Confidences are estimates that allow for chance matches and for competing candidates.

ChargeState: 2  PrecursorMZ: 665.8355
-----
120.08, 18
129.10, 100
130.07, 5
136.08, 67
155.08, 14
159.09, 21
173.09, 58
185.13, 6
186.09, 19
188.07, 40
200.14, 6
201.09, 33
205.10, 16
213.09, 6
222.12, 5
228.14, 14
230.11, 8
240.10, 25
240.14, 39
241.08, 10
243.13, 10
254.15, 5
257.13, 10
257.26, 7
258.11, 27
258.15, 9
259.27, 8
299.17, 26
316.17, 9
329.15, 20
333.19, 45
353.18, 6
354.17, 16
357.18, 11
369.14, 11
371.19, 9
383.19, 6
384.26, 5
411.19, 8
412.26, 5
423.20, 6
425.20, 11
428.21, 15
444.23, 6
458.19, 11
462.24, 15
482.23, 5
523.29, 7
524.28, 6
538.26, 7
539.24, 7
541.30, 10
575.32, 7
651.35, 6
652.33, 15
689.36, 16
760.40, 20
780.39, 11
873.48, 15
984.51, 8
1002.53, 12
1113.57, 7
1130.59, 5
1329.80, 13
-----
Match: AEQELANLEKW 99%
PTMs: none
Precursor error: -0.0 ppm
Intensity explained: 39%
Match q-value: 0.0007
Measured neutral mass: 1329.656 Da
Order taken from the database: A1-E2
Peak assignments: 173.09 [a2] | 333.19 [y2] | 201.09 [b2] | 299.17 [internal-LAN] | 159.09 [imm W] | 760.40 [y6] | 329.15 [b3] | 689.36 [y5] | 205.10 [y1] | 873.48 [y7] | 462.24 [y3] | 428.21 [internal-ELAN] | 1002.53 [y8] | 458.19 [b4] | 357.18 [internal-NLE] | 371.19 [internal-QEL] | 316.17 [y2-NH3] | 1113.57 [y9-NH3] | 575.32 [y4] | 353.18 [internal-QEL-H2O] | 444.23 [y3-H2O] | 412.26 [internal-LANL] | 1130.59 [y9]

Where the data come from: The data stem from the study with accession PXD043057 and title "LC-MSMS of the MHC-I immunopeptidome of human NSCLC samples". The sample analysed here came from Homo sapiens. The sample: material: lung tumor tissue; clinical group: non-small cell lung carcinoma; extract: MHC class I immunoprecipitation (W6/32), eluted peptides. Data were acquired on peptides that had not been treated with a protease. The data come from orbitrap.